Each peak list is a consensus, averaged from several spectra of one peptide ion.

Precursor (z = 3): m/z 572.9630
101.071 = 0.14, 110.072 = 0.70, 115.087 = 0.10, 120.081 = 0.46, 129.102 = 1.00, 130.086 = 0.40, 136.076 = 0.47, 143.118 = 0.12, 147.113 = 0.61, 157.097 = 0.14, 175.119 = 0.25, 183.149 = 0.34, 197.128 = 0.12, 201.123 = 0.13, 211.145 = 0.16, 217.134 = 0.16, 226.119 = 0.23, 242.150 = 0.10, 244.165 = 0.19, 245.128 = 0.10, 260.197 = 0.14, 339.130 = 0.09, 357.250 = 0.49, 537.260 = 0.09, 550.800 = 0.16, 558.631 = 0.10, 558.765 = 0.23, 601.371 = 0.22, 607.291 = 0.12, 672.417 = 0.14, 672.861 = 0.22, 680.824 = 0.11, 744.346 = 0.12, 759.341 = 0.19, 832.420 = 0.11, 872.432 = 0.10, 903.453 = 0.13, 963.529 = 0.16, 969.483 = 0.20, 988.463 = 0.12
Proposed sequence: (ac)-SN(deam)KPFHYQAPFPLK (0.99)
Modifications: acetylation on the N-terminus and deamidation on N2
Formula: C83H117N19O21
Calculated mass: 1715.8671 Da
Explained intensity: 73%
Backbone bonds with an ion: 9 of 13
From protein: Fumarate hydratase class I, aerobic (fumA, P0AC33)
Residues: 2-15
Species: Escherichia coli
Order not shown by the fragments: S1-K3, P4-F5, Y7-Q8
Peaks accounted for:
101.071 = 0.14 <imm(Q)>, 110.072 = 0.70 <imm(H)>, 115.087 = 0.10 <?>, 120.081 = 0.46 <imm(F)>, 129.102 = 1.00 <y1-H2O>, 130.086 = 0.40 <y1-NH3>, 136.076 = 0.47 <imm(Y)>, 143.118 = 0.12 <?>, 147.113 = 0.61 <y1>, 157.097 = 0.14 <?>, 175.119 = 0.25 <?>, 183.149 = 0.34 <int(PL-CO)>, 197.128 = 0.12 <?>, 201.123 = 0.13 <?>, 211.145 = 0.16 <int(PL)>, 217.134 = 0.16 <int(PF-CO)>, 226.119 = 0.23 <?>, 242.150 = 0.10 <?>, 244.165 = 0.19 <?>, 245.128 = 0.10 <int(PF)>, 260.197 = 0.14 <y2>, 339.130 = 0.09 <?>, 357.250 = 0.49 <y3>, 537.260 = 0.09 <?>, 550.800 = 0.16 <y9++>, 558.631 = 0.10 <?>, 558.765 = 0.23 <b9++>, 601.371 = 0.22 <y5>, 607.291 = 0.12 <b10++>, 672.417 = 0.14 <y6>, 672.861 = 0.22 <y11++>, 680.824 = 0.11 <b11++>, 744.346 = 0.12 <int(PFHYQA)>, 759.341 = 0.19 <?>, 832.420 = 0.11 <?>, 872.432 = 0.10 <?>, 903.453 = 0.13 <?>, 963.529 = 0.16 <y8>, 969.483 = 0.20 <?>, 988.463 = 0.12 <?>

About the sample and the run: This one is from Escherichia coli. The technique used to fragment the peptides was HCD.